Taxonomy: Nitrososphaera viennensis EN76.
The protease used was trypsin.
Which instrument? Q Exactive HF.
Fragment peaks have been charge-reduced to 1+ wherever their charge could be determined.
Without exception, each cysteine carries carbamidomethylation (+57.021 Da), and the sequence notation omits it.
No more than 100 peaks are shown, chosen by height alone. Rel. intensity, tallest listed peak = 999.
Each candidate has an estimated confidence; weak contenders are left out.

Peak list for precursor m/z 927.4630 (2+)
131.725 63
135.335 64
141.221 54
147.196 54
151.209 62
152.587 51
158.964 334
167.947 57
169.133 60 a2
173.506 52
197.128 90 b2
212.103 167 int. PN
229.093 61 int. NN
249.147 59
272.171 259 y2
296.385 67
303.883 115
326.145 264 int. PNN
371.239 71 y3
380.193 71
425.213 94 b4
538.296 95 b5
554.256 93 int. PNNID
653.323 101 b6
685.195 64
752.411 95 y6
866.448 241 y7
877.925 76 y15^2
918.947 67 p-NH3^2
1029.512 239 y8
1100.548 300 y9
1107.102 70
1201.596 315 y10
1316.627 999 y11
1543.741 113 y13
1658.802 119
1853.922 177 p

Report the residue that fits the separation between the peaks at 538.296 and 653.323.
The separation is 115.027, consistent with aspartate (D) at residue mass 115.027.

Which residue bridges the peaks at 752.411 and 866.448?
Taking the difference yields 114.037, in agreement with asparagine (N), residue mass 114.043.

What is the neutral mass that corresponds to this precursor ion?
It comes to 1852.911 Da, via (m/z − 1.00728) × 2.

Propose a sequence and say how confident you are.
VPNNIDTAYNSFFVPR (near certain, 99%)

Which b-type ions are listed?
b2, b4, b5 and b6.

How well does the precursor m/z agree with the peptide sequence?
We calculate m/z 927.4627, so the error is +0.4 ppm.

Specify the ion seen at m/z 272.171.
Identity of m/z 272.171: y2 - the last 2 residues (PR), charge 1+.

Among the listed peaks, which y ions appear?
y2, y3, y6, y7, y8, y9, y10, y11, y13 and y15.